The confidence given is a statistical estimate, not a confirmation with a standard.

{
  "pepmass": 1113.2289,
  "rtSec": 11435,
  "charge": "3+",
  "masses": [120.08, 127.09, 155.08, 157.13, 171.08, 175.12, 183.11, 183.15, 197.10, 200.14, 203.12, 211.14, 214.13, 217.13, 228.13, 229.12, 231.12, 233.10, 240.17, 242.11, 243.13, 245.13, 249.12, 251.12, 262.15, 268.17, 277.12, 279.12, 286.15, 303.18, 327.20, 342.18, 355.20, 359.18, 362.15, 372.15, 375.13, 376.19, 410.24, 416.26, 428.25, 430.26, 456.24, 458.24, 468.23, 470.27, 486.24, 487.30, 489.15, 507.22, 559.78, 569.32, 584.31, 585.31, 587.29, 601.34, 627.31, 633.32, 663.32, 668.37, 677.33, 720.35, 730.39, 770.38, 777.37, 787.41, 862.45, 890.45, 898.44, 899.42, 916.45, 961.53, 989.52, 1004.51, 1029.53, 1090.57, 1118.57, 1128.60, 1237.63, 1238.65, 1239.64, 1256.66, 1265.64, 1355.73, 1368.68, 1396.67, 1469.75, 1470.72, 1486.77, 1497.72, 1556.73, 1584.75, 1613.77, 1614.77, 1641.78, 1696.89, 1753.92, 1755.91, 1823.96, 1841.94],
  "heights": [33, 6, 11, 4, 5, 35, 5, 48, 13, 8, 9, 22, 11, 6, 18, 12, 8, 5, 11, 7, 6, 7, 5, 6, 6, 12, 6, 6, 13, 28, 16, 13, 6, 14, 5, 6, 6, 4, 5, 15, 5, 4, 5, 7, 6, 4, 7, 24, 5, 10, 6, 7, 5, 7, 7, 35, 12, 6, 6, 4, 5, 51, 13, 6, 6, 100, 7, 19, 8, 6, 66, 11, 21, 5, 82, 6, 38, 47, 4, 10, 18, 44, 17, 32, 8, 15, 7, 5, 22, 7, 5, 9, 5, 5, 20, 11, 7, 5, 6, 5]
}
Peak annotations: {"y(1)": 175.12, "y(2)": 303.18, "y(3)": 416.26, "y(4)": 487.30, "y(5)": 601.34, "y(6)": 730.39, "y(7)": 787.41, "y(8)": 916.45, "y(9)": 1029.53, "y(10)": 1128.60, "y(11)": 1256.66, "y(12)": 1355.73, "y(13)": 1486.77, "y(15)": 1696.89, "y(16)": 1753.92, "b(2)": 214.13, "b(6)": 720.35, "b(7)": 777.37, "b(8)": 890.45, "b(9)": 989.52, "b(10)": 1118.57, "b(10)(2+)": 559.78, "b(11)": 1265.64, "b(11)(2+)": 633.32, "b(12)": 1396.67, "b(13)": 1497.72, "b(14)": 1584.75, "b(15)": 1641.78, "y(2)-17": 286.15, "y(4)-17": 470.27, "y(5)-17": 584.31, "y(7)-17": 770.38, "y(8)-18": 898.44, "y(8)-17": 899.42, "y(11)-18": 1238.65, "y(11)-17": 1239.64, "y(13)-17": 1469.75, "b(2)-17": 197.10, "a(8)": 862.45, "a(9)": 961.53, "a(10)": 1090.57, "a(11)": 1237.63, "a(12)": 1368.68, "a(15)": 1613.77, "int. GP-28": 127.09, "int. GP": 155.08, "int. PI-28": 183.15, "int. VQ-28": 200.14, "int. MV-28": 203.12, "int. PI": 211.14, "int. PF-28": 217.13, "int. VQ": 228.13, "int. VE": 229.12, "int. MV": 231.12, "int. MT": 233.10, "int. SGP": 242.11, "int. LE": 243.13, "int. PF": 245.13, "int. EF-28": 249.12, "int. FM-28": 251.12, "int. GPI": 268.17, "int. EF": 277.12, "int. FM": 279.12, "int. VQV": 327.20, "int. PIM": 342.18, "int. SGPI": 355.20, "int. MVQ": 359.18, "int. GENA": 372.15, "int. VEF": 376.19, "int. MVQV": 458.24, "int. PFFD": 507.22, "int. PFFDGL": 677.33, "imm(F)": 120.08, "a(15) 13C": 1614.77}
First choice: GRPFFDGLVEFMTSGPIMVQVLEGENAIQR
Match probability: 0.99
Not ruled out: none close
Mass error: +0.4 ppm | Bonds covered: 24 of 29 | Species: Proteus mirabilis

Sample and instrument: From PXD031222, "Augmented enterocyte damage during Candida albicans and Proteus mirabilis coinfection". The study's record names Candida albicans and Proteus mirabilis HI4320. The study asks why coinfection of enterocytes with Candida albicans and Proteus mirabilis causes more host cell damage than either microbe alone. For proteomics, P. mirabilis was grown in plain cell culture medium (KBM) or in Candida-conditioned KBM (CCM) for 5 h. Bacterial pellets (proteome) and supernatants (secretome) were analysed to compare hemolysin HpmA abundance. Conditions of this sample: strain: HI4320; medium: KBM cell culture medium; treatment: none (unconditioned medium); time: 5 h. Proteins were subjected to digestion with trypsin. Note that the instrument was Q Exactive HF.